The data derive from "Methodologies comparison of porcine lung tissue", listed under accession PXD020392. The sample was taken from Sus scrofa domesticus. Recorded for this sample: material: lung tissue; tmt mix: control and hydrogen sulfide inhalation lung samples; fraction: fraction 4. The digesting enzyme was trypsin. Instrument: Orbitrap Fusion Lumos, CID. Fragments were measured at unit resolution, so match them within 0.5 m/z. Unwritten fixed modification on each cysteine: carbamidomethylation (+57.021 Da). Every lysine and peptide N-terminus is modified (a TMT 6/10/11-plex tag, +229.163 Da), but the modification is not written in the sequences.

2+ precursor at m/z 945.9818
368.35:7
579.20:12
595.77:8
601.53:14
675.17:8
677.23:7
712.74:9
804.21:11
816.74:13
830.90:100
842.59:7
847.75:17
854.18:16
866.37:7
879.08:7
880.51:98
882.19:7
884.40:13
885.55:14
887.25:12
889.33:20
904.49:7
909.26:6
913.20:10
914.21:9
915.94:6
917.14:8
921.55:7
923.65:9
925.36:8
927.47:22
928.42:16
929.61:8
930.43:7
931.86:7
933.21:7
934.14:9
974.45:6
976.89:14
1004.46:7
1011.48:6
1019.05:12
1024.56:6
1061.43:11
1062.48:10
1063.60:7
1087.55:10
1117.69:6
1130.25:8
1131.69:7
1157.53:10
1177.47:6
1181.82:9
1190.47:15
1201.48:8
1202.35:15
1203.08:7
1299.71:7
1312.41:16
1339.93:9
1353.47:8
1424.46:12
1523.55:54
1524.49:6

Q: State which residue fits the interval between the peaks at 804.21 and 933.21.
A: The two peaks differ by 129.00; this matches glutamate (E), residue mass 129.04.

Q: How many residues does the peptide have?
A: Number of residues: 14.

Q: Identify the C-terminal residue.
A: Leucine or isoleucine [L/I].

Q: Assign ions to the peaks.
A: b12²⁺ (830.90), b13²⁺ (880.51), b11 (1523.55), y12 (1312.41), b8 (1190.47), y8 (887.25), b10 (1424.46), b2 (579.20), b7 (1061.43), b4 (804.21), y10 (1087.55), b7 M+1 (1062.48), b9 (1353.47), b6 (1004.46), b5 (933.21), b11 M+1 (1524.49)

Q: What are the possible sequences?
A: YWPQEAGEYAVHVL
ID confidence: confident

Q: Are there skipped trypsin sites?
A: No, none.